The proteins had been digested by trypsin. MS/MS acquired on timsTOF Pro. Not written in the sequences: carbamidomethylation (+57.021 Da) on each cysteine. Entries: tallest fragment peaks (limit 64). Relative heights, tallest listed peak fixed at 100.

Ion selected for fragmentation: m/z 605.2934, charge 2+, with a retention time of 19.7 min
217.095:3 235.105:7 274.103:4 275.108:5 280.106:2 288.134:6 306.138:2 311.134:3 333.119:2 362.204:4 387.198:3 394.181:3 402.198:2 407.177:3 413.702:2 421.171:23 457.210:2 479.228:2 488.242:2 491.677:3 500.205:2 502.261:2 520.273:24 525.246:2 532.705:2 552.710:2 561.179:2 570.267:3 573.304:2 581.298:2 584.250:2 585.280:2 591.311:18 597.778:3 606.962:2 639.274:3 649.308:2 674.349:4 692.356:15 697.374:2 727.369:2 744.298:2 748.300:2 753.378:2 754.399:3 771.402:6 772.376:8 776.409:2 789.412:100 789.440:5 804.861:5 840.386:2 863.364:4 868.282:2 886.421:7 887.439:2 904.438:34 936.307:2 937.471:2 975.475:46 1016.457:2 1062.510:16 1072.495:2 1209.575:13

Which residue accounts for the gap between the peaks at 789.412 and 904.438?
Measured gap 115.026 versus residue mass 115.027: a match to aspartate (D).

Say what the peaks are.
b2-H2O = 217.095, b2 = 235.105, int. SAD = 274.103, b3-H2O = 288.134, y3 = 362.204, b4 = 421.171, y10++ = 488.242, y5-H2O = 502.261, y5 = 520.273, y6-H2O = 573.304, y6 = 591.311, y7-H2O = 674.349, y7 = 692.356, y8-H2O = 771.402, y8 = 789.412, y9-H2O = 886.421, y9 = 904.438, y10 = 975.475, y11 = 1062.510, precursor = 1209.575

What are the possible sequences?
FSADPTAGTNTK 0.99